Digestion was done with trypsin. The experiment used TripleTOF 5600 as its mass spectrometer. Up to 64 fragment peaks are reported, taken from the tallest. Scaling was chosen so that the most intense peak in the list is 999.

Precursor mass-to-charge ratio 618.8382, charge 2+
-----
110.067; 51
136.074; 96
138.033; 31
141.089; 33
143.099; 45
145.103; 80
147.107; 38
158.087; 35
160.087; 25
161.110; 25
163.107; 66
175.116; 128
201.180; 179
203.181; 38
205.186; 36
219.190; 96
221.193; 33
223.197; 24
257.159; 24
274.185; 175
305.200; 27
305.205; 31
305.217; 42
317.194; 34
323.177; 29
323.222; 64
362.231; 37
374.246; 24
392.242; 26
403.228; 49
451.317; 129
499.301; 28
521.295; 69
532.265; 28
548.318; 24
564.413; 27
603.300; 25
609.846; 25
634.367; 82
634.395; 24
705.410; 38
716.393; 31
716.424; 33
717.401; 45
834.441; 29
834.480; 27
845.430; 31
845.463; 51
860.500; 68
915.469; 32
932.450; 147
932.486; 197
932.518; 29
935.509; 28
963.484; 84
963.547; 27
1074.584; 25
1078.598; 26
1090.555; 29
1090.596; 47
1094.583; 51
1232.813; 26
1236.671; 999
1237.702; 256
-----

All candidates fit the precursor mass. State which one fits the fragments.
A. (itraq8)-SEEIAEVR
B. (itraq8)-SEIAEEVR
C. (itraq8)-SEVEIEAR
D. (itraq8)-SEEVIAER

Candidate B. The counts of b and y ions that match are 9 for A, 13 for B, 5 for C and 5 for D.

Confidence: 99%
Interpreted peaks: {"175.116": "y1+", "257.159": "y2-NH3+", "274.185": "y2+", "392.242": "b1+", "403.228": "y3+", "521.295": "b2+", "532.265": "y4+", "603.300": "y5+", "609.846": "p-H2O++", "634.367": "b3+", "705.410": "b4+", "716.393": "y6+", "834.441": "b5+", "845.430": "y7+", "963.484": "b6+", "1236.671": "p+"}